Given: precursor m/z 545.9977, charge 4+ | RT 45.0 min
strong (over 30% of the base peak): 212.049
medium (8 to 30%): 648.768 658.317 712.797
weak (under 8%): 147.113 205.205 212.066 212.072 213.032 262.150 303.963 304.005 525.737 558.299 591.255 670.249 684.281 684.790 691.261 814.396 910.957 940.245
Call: LRGTDDVGADMQEMRDESR
Assignment confidence: very likely
Molecular formula: C84H141N29O35S2
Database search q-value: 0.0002
Taxon: Danio rerio
Order not shown by the fragments: L1-D6, Q12-E17, S18-R19
Explained peaks: y2 at 262.150; y8²⁺ at 525.737; y9²⁺ at 591.255; y10²⁺ at 648.768; b6 at 658.317; y11²⁺ at 684.281; y12²⁺ at 712.797; b8 at 814.396

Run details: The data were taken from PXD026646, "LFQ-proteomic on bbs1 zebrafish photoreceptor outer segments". Sample source (organism): Danio rerio. Conditions of this sample: material: photoreceptor outer segments (retina); genotype: bbs1 knockout; time: adult, 5 months; extract: sucrose gradient enriched outer segments. enzyme=trypsin. Measured on Q Exactive HF (HCD).